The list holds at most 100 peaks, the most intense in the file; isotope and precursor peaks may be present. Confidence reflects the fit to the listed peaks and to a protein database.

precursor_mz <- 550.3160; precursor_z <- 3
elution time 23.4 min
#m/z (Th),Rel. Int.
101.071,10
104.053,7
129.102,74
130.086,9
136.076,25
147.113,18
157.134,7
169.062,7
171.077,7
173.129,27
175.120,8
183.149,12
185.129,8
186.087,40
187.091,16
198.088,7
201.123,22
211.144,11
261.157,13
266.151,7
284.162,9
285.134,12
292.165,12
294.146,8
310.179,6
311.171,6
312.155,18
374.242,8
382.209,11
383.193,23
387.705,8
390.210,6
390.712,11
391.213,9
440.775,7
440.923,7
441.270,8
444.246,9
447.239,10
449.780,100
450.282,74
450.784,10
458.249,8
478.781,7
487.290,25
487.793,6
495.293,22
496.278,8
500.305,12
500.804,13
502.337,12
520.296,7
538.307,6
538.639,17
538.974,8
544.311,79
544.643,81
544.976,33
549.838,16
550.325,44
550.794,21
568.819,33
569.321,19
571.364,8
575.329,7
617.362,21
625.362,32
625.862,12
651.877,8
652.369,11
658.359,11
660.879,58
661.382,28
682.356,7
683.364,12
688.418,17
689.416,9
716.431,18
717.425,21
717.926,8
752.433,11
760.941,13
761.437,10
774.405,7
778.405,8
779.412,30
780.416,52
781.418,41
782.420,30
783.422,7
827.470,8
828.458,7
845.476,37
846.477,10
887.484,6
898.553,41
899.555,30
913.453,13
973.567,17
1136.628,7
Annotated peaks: y1 +K 147.11, y2 +N 261.16, y3 +L 374.24, y4 +K 502.34, y5 +D 617.36, y6 +V 716.43, y7 +E 845.48, y8 +K 973.57, y8 2+ 487.29, y9 +Y 1136.63, y9 2+ 568.82, y10 2+ +L 625.36, y11 2+ +A 660.88, y11 3+ 440.92, y12 2+ +I 717.43, y13 2+ +S 760.94, y1-H2O 129.10, y1-NH3 130.09, y7-H2O 827.47, y7-NH3 828.46, y8-NH3 2+ 478.78, y11-H2O 2+ 651.88, y11-NH3 2+ 652.37, y13-NH3 2+ 752.43, b2-H2O 198.09, b3-H2O 311.17, b3-NH3 312.16, b4-H2O 382.21, b4-NH3 383.19, b5-H2O 495.29, b5-NH3 496.28, b6-H2O 658.36, b8-H2O 2+ 458.25, a1 101.07, precursor-H2O 3+ 544.31, internal IA-CO 157.13, internal SI-CO 173.13, internal IA 185.13, internal SI 201.12, internal YK 292.17, imm Y 136.08, y8 2+ iso1 487.79, precursor-H2O 3+ iso1 544.64, precursor-H2O 3+ iso2 544.98, y9 2+ iso1 569.32, y10 2+ iso1 625.86, y11 2+ iso1 661.38, y12 2+ iso1 717.93, y13 2+ iso1 761.44, y7 iso1 846.48
Shortlist: {"QSIALYKEVDKLNK": "near certain, 99%"}
PTMs: none
Chemical formula: C74H125N19O23
Calculated monoisotopic mass: 1647.9196 Da
Mass error: +4.0 ppm
Share of listed intensity explained: 53%
Bonds covered: 13 of 13
Species: Cellulophaga lytica
Observed mass: 1647.926 Da
Stretches of unproven order: none

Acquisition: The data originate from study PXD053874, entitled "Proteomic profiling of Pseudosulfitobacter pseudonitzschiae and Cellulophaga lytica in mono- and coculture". Organisms in this study: Cellulophaga lytica and Pseudosulfitobacter pseudonitzschiae. Cleavage enzyme: trypsin. Spectra from Orbitrap Exploris 480, fragmentation method HCD.